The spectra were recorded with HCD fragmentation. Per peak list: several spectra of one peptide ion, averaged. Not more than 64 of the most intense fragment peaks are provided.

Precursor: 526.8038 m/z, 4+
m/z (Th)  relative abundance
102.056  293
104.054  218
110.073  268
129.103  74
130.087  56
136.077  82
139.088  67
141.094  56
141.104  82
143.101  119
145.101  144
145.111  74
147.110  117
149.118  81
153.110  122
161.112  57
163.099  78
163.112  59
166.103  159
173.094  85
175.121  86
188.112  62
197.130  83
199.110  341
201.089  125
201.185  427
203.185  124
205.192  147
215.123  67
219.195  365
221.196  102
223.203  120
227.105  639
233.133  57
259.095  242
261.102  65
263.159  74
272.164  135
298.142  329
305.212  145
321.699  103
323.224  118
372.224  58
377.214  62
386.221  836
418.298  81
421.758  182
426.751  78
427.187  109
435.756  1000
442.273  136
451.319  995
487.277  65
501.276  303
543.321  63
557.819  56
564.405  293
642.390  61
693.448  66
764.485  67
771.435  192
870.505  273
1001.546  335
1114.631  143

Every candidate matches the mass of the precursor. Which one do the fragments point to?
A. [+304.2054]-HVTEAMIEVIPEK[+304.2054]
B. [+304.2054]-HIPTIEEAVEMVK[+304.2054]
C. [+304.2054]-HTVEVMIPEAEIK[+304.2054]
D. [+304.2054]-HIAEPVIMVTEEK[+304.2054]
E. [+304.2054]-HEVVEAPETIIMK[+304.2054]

Option: C; peptide: [+304.2054]-HTVEVMIPEAEIK[+304.2054].

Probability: 99%
Explained peaks: 102.06 -> imm(E), 104.05 -> imm(M), 110.07 -> imm(H), 173.09 -> int(EA-CO), 199.11 -> int(PE-CO), 201.09 -> int(EA), 227.11 -> int(PE), 263.16 -> b2-H2O++, 272.16 -> b2++, 298.14 -> int(PEA), 305.21 -> tag ion, 321.70 -> b3++, 377.21 -> b4-H2O++, 386.22 -> b4++, 426.75 -> b5-H2O++, 427.19 -> int(PEAE), 435.76 -> b5++, 442.27 -> b1, 451.32 -> y1, 487.28 -> y6-NH3++, 501.28 -> b6++, 543.32 -> b2, 557.82 -> b7++, 564.41 -> y2, 642.39 -> b3, 693.45 -> y3, 764.49 -> y4, 771.44 -> b4, 870.51 -> b5, 1001.55 -> b6, 1114.63 -> b7